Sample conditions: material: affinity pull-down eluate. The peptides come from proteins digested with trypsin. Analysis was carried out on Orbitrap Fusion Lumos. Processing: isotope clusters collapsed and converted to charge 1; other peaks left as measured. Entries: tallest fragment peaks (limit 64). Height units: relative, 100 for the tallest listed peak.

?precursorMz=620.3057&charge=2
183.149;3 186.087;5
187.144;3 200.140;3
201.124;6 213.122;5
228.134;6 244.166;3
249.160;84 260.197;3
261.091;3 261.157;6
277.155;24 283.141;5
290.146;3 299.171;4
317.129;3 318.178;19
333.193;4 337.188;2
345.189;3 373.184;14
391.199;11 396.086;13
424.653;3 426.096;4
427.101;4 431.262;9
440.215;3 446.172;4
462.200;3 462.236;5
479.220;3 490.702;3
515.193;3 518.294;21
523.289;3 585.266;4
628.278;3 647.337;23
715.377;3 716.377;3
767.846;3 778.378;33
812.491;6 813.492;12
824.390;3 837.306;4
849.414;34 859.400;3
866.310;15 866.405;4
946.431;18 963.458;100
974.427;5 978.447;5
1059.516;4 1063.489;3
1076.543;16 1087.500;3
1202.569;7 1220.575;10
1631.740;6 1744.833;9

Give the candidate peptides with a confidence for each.
YLNAMESIGNK
Match probability: 0.99

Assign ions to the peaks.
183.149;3[?] 186.087;5[int NA]
187.144;3[?] 200.140;3[int LN-CO]
201.124;6[int SI] 213.122;5[?]
228.134;6[int LN] 244.166;3[?]
249.160;84[a2] 260.197;3[?]
261.091;3[int ME] 261.157;6[y2]
277.155;24[b2] 283.141;5[?]
290.146;3[?] 299.171;4[int LNA]
317.129;3[int NAM] 318.178;19[y3]
333.193;4[?] 337.188;2[?]
345.189;3[?] 373.184;14[b3-H2O]
391.199;11[b3] 396.086;13[?]
424.653;3[?] 426.096;4[?]
427.101;4[?] 431.262;9[y4]
440.215;3[?] 446.172;4[int NAME]
462.200;3[?] 462.236;5[b4]
479.220;3[?] 490.702;3[?]
515.193;3[?] 518.294;21[y5]
523.289;3[?] 585.266;4[?]
628.278;3[?] 647.337;23[y6]
715.377;3[?] 716.377;3[?]
767.846;3[?] 778.378;33[y7]
812.491;6[?] 813.492;12[?]
824.390;3[?] 837.306;4[?]
849.414;34[y8] 859.400;3[?]
866.310;15[?] 866.405;4[?]
946.431;18[y9-NH3] 963.458;100[y9]
974.427;5[?] 978.447;5[?]
1059.516;4[y10-NH3] 1063.489;3[?]
1076.543;16[y10] 1087.500;3[?]
1202.569;7[?] 1220.575;10[?]
1631.740;6[?] 1744.833;9[?]

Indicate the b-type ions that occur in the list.
b2, b3 and b4.

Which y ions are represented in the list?
y2, y3, y4, y5, y6, y7, y8, y9 and y10.

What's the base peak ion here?
The annotation at m/z 963.458 is y9, which stands for the last 9 residues (NAMESIGNK), charge 1+.